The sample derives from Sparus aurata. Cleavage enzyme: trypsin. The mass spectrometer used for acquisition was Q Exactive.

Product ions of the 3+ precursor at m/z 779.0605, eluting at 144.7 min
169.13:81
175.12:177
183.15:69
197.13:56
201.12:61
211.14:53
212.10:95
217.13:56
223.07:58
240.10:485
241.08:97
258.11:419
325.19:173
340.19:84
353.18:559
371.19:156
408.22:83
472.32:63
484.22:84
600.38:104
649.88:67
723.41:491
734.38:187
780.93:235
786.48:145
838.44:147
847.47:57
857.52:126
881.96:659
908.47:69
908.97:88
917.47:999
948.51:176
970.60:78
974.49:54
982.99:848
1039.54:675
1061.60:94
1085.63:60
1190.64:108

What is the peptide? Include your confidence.
EQLMASDDFGRDLASVQALLR
How sure: 0.99

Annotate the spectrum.
* 175.12 = y1
* 240.10 = b2-H2O
* 241.08 = b2-NH3
* 258.11 = b2
* 353.18 = b3-H2O
* 371.19 = b3
* 472.32 = y4
* 484.22 = b4-H2O
* 600.38 = y5
* 649.88 = y12^2+
* 723.41 = y13^2+
* 780.93 = y14^2+
* 786.48 = y7
* 838.44 = y15^2+
* 857.52 = y8
* 881.96 = y16^2+
* 908.47 = y17-H2O^2+
* 908.97 = y17-NH3^2+
* 917.47 = y17^2+
* 970.60 = y9
* 974.49 = y18-NH3^2+
* 982.99 = y18^2+
* 1039.54 = y19^2+
* 1085.63 = y10

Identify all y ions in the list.
y1, y4, y5, y7, y8, y9, y10, y12, y13, y14, y15, y16, y17, y18 and y19.

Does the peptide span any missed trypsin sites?
Total missed: 1 (after R11).

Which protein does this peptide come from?
Spectrin alpha chain, non-erythrocytic 1 (SPTAN1, A0A671Y1K4), residues 298 to 318.

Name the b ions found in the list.
b2 and b3.